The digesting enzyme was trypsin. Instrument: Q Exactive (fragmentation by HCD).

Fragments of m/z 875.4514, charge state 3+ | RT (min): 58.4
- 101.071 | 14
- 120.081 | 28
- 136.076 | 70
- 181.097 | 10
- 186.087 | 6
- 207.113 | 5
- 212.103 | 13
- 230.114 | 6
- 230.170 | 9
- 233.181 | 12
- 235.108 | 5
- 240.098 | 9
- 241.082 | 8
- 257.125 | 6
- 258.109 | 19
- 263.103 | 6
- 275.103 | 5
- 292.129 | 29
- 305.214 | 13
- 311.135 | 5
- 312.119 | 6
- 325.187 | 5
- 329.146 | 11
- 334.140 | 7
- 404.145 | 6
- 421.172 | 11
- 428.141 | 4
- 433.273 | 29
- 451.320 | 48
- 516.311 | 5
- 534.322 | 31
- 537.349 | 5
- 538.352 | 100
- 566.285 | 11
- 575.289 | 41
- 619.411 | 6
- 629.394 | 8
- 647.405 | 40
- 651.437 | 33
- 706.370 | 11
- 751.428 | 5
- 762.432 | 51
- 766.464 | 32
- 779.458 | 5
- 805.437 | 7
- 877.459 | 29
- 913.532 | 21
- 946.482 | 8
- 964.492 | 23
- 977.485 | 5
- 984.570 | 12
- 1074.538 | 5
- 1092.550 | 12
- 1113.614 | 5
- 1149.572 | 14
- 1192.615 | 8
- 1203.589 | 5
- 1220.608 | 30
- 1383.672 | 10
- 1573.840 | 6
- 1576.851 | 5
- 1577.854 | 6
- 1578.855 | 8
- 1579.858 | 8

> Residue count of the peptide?
18 amino acid residues.

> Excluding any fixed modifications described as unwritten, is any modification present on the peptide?
Yes, the following: a TMTpro tag on the N-terminus, deamidation on N5 and a TMTpro tag on K18.

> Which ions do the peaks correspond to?
451.32,y1 +K[TMTpro]
538.35,y2 +S
651.44,y3 +I
766.46,y4 +D
913.53,y5 +F
984.57,y6 +A
1113.61,y7 +E
433.27,b1 +[TMTpro]-Q
534.32,b2 +T
647.41,b3 +I
762.43,b4 +D
877.46,b5 +N[Deamidated]
964.49,b6 +S
1092.55,b7 +Q
1149.57,b8 +G
1220.61,b9 +A
1383.67,b10 +Y
516.31,b2-H2O
629.39,b3-H2O
946.48,b6-H2O
1074.54,b7-H2O
1203.59,b9-NH3
619.41,a3
1192.62,a9
186.09,int QG
207.11,int AY-CO
230.11,int QE-CO
235.11,int AY
240.10,int QE-H2O
257.13,int QGA
258.11,int QE
263.10,int FD
292.13,int YQ
311.14,int QEA-H2O
329.15,int QEA
334.14,int AFD
421.17,int YQE
101.07,imm. Q
120.08,imm. F
136.08,imm. Y
305.21,tag ion

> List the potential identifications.
[TMTpro]-QTIDN[Deamidated]SQGAYQEAFDISK[TMTpro] (99%)

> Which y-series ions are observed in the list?
y1, y2, y3, y4, y5, y6 and y7.

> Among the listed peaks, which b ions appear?
b1, b2, b3, b4, b5, b6, b7, b8, b9 and b10.

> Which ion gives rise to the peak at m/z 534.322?
The peak at m/z 534.322 belongs to b2, i.e. the first 2 residues (QT), charge 1+.